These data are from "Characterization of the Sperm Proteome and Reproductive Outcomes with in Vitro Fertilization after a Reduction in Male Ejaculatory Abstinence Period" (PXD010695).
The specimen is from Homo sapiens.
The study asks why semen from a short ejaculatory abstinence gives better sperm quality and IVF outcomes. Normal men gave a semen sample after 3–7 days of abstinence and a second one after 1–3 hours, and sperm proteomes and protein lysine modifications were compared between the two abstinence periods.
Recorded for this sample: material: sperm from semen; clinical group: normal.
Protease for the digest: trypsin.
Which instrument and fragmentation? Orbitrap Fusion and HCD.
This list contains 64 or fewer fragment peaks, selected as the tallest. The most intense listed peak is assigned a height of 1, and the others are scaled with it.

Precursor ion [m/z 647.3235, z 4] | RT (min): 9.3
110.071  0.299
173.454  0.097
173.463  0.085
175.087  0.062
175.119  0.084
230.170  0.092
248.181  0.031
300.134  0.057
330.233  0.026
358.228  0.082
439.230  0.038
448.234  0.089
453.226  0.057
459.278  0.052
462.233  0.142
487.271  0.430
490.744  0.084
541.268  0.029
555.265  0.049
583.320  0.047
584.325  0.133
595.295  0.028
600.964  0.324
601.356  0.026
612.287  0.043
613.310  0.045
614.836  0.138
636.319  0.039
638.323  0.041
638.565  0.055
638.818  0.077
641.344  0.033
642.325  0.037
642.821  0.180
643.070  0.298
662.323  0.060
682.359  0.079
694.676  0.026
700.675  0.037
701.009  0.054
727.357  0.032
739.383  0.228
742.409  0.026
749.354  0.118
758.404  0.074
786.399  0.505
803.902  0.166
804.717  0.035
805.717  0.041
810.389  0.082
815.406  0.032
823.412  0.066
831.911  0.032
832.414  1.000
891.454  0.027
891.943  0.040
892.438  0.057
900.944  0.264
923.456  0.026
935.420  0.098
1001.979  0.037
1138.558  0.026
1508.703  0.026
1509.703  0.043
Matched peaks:
- imm(H), 110.071
- y1+, 175.119
- whole tag, 230.170
- int PW[Oxidation], 300.134
- a1+, 330.233
- b1+, 358.228
- b5-H2O++, 453.226
- a2+, 459.278
- b5++, 462.233
- b2+, 487.271
- b6++, 490.744
- b7++, 555.265
- b3+, 584.325
- y15+++, 600.964
- b8++, 612.287
- b12+++, 613.310
- y10-NH3++, 638.323
- b13+++, 642.325
- parent-H2O++++, 642.821
- parent-NH3++++, 643.070
- y6+, 662.323
- y11++, 682.359
- y17+++, 700.675
- y17+++ iso1, 701.009
- y12++, 739.383
- y7+, 749.354
- a4+, 758.404
- b4+, 786.399
- y13++, 803.902
- b18+++, 804.717
- y14-H2O++, 823.412
- y14++, 832.414
- y15-H2O++, 891.943
- y15-NH3++, 892.438
- y15++, 900.944
- b5+, 923.456
- y9+, 935.420
- y16++, 1001.979
Proposed sequence: [TMT6plex]-QEPW[Oxidation]HGENAK[TMT6plex]GESGQSTNR - 90%
Mods: a TMT 6/10/11-plex tag on the N-terminus, oxidation on W4 and a TMT 6/10/11-plex tag on K10
Monoisotopic mass: 2585.2624 Da
Protein's organism: Homo sapiens
Residues whose order the peaks leave open: A9-K10, G11-E12, G14-N18